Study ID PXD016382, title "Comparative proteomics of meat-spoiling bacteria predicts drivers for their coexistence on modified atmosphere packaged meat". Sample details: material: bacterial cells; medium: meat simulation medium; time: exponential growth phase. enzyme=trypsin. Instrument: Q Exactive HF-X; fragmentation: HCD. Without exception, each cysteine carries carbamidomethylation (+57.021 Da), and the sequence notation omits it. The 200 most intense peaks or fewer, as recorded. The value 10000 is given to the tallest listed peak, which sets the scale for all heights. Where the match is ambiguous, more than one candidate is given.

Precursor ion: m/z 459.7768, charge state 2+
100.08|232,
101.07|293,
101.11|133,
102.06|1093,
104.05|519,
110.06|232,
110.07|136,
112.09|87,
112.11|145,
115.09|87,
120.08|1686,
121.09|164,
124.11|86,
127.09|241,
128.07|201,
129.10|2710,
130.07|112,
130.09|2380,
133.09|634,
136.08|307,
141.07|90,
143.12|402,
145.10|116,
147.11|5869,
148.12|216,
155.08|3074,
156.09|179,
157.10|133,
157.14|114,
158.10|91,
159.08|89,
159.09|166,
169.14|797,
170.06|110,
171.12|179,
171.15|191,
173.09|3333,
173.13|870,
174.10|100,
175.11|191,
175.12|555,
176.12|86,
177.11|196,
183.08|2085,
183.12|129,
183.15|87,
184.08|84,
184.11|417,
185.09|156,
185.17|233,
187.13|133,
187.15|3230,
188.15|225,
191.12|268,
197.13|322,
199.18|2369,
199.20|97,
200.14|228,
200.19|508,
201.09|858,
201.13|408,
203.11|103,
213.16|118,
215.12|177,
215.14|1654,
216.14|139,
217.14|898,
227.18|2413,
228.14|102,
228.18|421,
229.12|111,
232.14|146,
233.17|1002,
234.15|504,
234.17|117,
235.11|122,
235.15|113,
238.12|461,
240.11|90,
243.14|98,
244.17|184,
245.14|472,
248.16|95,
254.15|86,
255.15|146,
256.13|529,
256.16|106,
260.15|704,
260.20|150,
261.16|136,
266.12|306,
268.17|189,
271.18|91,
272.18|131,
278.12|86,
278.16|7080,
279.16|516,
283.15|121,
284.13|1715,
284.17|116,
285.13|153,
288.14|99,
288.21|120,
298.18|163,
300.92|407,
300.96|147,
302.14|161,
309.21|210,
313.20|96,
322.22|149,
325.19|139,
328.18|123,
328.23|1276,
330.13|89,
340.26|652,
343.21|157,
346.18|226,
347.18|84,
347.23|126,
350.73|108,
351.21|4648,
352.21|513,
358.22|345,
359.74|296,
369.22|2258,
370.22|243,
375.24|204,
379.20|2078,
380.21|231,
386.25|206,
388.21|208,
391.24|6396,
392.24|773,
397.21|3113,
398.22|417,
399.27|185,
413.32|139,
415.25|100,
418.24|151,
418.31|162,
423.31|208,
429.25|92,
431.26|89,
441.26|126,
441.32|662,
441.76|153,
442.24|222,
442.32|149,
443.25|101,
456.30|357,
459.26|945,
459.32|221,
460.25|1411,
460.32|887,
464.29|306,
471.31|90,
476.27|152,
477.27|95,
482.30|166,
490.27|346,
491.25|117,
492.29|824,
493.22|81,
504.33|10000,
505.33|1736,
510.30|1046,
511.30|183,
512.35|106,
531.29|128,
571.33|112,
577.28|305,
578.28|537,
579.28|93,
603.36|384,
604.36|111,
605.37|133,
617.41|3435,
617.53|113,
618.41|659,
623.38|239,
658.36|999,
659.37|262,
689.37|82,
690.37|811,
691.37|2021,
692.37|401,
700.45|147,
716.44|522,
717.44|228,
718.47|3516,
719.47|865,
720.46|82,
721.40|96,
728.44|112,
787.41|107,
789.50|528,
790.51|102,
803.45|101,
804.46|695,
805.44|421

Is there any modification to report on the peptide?
None.

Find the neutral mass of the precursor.
Mass (neutral) 917.539 Da, computed as (m/z − 1.00728) × 2.

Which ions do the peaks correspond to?
101.11 (immonium K) | 102.06 (a1) | 104.05 (immonium M) | 129.10 (y1-18) | 130.09 (y1-17) | 147.11 (y1) | 148.12 (y1 isotope) | 173.09 (a2) | 174.10 (a2 isotope) | 183.08 (b2-18) | 184.08 (b2-18 isotope) | 187.15 (int TL-28) | 188.15 (int TL-28 isotope) | 197.13 (int TL-18) | 201.09 (b2) | 215.14 (int TL) | 217.14 (int LM-28) | 245.14 (int LM) | 260.15 (y2-18) | 278.16 (y2) | 279.16 (y2 isotope) | 284.13 (b3-18) | 285.13 (b3-18 isotope) | 302.14 (b3) | 309.21 (y5^2) | 328.23 (int TLL) | 350.73 (y6-18^2) | 358.22 (int LLM) | 359.74 (y6^2) | 386.25 (y7-18^2) | 391.24 (y3) | 392.24 (y3 isotope) | 397.21 (b4-18) | 398.22 (b4-18 isotope) | 399.27 (int ATLL) | 504.33 (y4) | 505.33 (y4 isotope) | 510.30 (b5-18) | 511.30 (b5-18 isotope) | 617.41 (y5) | 618.41 (y5 isotope) | 623.38 (b6-18) | 700.45 (y6-18) | 718.47 (y6) | 719.47 (y6 isotope) | 789.50 (y7) | 790.51 (y7 isotope)

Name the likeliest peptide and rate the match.
EATLLLMK (high)
Apparently also in the isolation window: ILLSWER/2 at m/z 458.77, with 227.18 (b2) | 340.26 (b3) | 577.28 (y4) | 690.37 (y5) | 803.45 (y6)